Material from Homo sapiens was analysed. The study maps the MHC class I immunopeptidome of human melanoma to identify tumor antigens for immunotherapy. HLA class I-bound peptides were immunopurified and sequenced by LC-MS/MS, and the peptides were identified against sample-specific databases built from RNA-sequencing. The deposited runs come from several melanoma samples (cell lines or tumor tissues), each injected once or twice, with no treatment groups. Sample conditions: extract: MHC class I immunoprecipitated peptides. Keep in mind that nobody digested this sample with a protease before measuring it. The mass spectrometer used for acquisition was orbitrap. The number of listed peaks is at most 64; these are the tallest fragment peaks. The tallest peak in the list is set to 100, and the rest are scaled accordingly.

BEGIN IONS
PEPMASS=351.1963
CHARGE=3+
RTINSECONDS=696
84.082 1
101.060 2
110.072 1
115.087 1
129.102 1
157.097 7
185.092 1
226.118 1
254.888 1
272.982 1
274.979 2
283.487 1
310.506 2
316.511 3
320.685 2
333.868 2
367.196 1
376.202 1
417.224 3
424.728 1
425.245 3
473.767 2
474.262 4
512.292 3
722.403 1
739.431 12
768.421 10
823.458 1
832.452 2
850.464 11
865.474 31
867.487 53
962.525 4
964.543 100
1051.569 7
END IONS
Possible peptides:
1. SPQARHRTV: 0.99
Elemental formula: C43H74N18O13
Precursor mass error: -1.1 ppm
Intensity explained: 75%
Bond coverage: 5 of 8
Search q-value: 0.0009
Source protein: Tensin-1 (TNS1, Q9HBL0)
Taxon: Homo sapiens
Precursor neutral mass: 1050.567 Da
Assigned peaks:
964.543 → y8
867.487 → y7
739.431 → y6
850.464 → y7-NH3
1051.569 → prec
157.097 → a2
474.262 → y8-NH3++
425.245 → y7-H2O++
417.224 → b7++
512.292 → y4
473.767 → y8-H2O++
185.092 → b2
722.403 → y6-NH3
226.118 → internal PQ
110.072 → imm H